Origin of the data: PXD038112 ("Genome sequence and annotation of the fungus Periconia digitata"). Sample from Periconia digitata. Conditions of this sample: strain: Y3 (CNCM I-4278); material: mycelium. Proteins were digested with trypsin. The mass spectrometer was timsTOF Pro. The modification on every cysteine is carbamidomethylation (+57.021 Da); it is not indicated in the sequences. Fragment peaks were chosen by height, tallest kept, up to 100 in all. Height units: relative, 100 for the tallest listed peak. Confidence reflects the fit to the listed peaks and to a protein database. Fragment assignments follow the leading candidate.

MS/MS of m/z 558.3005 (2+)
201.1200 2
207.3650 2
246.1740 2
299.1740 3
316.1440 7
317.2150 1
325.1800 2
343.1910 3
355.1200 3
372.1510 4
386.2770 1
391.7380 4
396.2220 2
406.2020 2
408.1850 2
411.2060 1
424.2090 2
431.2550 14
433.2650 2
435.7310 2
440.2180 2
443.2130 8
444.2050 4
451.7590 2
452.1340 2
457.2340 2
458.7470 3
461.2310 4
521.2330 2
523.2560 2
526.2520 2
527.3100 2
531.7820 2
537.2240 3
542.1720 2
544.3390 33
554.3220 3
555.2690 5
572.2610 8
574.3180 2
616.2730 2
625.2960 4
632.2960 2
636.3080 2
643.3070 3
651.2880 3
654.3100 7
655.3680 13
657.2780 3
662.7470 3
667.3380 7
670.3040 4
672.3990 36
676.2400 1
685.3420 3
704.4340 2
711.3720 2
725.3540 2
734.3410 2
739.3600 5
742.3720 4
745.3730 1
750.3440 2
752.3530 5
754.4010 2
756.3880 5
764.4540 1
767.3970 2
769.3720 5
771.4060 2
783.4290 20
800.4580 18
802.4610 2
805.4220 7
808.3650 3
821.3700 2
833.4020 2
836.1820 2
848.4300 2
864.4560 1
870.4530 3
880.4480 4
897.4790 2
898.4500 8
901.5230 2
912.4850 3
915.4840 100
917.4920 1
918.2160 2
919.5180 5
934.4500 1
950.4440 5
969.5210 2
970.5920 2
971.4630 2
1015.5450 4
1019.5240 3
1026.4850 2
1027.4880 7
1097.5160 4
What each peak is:
- 246.1740: y2
- 431.2550: y4
- 544.3390: y5
- 672.3990: y6
- 800.4580: y7
- 915.4840: y8
- 201.1200: b2
- 316.1440: b3
- 444.2050: b4
- 572.2610: b5
- 685.3420: b6
- 756.3880: b7
- 343.1910: y3-17
- 527.3100: y5-17
- 655.3680: y6-17
- 783.4290: y7-17
- 897.4790: y8-18
- 898.4500: y8-17
- 667.3380: b6-18
- 739.3600: b7-17
Match: SLDQQIANVK (99%)
PTMs: none; Elemental formula: C47H82N14O17; Calculated monoisotopic mass: 1114.5982 Da; Precursor mass error: -10.6 ppm; Bond coverage: 7 of 9; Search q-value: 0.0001; Protein match: AB hydrolase-1 domain-containing protein (PDIGIT_LOCUS6182, A0A9W4UDY9); Location: 353-362; Order not shown by the fragments: S1-L2, V9-K10